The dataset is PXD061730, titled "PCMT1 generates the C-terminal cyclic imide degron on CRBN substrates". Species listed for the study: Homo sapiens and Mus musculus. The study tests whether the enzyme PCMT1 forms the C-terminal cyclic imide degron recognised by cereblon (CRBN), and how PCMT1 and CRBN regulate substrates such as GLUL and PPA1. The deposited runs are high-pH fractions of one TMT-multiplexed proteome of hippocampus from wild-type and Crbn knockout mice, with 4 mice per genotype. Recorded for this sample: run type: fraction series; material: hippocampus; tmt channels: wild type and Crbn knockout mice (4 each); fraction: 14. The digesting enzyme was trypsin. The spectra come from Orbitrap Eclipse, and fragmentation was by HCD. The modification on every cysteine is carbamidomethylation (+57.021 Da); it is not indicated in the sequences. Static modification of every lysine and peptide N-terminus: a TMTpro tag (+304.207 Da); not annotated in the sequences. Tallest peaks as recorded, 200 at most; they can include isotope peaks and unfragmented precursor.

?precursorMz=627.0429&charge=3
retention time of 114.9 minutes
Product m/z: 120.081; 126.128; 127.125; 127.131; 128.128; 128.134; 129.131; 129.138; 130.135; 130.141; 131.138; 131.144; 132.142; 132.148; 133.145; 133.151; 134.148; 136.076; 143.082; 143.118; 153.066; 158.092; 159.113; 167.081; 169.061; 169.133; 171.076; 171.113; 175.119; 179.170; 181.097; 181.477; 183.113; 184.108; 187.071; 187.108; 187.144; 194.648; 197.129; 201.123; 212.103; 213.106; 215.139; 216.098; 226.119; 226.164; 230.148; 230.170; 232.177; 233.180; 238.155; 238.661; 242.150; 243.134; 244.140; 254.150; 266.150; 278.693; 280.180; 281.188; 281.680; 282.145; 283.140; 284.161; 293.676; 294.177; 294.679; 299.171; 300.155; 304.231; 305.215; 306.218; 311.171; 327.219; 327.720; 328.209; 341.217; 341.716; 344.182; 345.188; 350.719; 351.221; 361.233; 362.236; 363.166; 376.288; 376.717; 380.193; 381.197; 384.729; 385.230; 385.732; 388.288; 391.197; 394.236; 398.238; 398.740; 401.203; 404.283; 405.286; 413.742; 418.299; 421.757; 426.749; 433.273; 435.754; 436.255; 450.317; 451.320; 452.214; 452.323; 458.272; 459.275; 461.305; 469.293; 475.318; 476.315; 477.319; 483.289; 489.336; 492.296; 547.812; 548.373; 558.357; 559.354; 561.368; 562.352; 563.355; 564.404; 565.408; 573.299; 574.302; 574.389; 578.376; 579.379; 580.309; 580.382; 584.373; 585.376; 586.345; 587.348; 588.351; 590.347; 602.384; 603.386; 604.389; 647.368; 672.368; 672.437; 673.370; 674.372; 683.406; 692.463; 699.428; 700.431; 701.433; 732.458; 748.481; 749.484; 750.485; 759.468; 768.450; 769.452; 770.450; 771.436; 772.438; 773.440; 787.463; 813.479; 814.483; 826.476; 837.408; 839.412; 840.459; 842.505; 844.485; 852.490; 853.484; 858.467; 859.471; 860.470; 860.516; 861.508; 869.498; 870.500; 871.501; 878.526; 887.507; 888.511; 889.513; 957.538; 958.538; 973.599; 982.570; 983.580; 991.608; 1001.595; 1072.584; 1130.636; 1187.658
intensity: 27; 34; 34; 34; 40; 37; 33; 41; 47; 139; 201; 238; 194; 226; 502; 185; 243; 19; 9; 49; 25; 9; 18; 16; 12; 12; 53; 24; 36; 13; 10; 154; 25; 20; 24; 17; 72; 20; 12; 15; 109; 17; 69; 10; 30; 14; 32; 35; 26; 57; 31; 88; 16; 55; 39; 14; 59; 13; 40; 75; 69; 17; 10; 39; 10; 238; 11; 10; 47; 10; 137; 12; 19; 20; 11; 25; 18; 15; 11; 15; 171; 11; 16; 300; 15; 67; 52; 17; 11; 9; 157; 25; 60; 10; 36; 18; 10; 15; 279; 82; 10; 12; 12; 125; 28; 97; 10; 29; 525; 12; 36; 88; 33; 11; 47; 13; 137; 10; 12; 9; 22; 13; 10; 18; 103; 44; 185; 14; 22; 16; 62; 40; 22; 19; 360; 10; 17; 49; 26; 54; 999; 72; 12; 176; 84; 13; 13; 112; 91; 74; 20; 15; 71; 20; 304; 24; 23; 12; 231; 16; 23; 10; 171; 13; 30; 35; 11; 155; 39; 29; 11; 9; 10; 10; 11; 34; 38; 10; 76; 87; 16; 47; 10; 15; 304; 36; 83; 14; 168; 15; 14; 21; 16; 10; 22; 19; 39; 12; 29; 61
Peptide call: GPQLSTLEGLQK
ID confidence: 99%
Elemental formula: C71[13C]14H145N17[15N]4O25; Matched intensity: 62%; Protein match: Erythrocyte membrane protein band 4.1 like 3 (Epb41l3, A0A5F8MPE1); Residues: 602-613; Measured neutral mass: 1878.107 Da; Residues whose order the peaks leave open: P2-Q3
Interpreted peaks: 126.128 tag reporter, 127.125 tag reporter, 127.131 tag reporter, 128.128 tag reporter, 128.134 tag reporter, 129.131 tag reporter, 129.138 tag reporter, 130.135 tag reporter, 130.141 tag reporter, 131.138 tag reporter, 131.144 tag reporter, 132.142 tag reporter, 132.148 tag reporter, 133.145 tag reporter, 133.151 tag reporter, 134.148 tag reporter, 143.118 GL-CO internal, 169.061 EG-H2O internal, 171.113 GL internal, 183.113 LS-H2O internal, 187.071 EG internal, 187.144 TL-CO internal, 197.129 TL-H2O internal, 201.123 LS internal, 215.139 TL internal, 226.119 PQ internal, 226.164 y1^2+, 242.150 QL internal, 243.134 LE internal, 281.680 y2-NH3^2+, 282.145 LEG-H2O internal, 299.171 GLQ internal, 300.155 LEG internal, 305.215 tag ion, 306.218 tag ion M+1, 344.182 TLE internal, 362.236 b1, 401.203 TLEG internal, 451.320 y1, 452.323 y1 M+1, 559.354 a3, 561.368 y2-H2O, 562.352 y2-NH3, 563.355 y2-NH3 M+1, 579.379 y2, 580.382 y2 M+1, 587.348 b3, 588.351 b3 M+1, 590.347 y8^2+, 672.437 a4, 683.406 b4-NH3, 692.463 y3, 700.431 b4, 701.433 b4 M+1, 732.458 y4-NH3, 749.484 y4, 750.485 y4 M+1, 759.468 a5, 769.452 b5-H2O, 770.450 b5-H2O M+1, 787.463 b5, 860.516 y5-H2O, 861.508 y5-NH3, 870.500 b6-H2O, 871.501 b6-H2O M+1, 878.526 y5, 888.511 b6, 889.513 b6 M+1, 973.599 y6-H2O, 983.580 b7-H2O, 991.608 y6, 1001.595 b7, 1130.636 b8, 1187.658 b9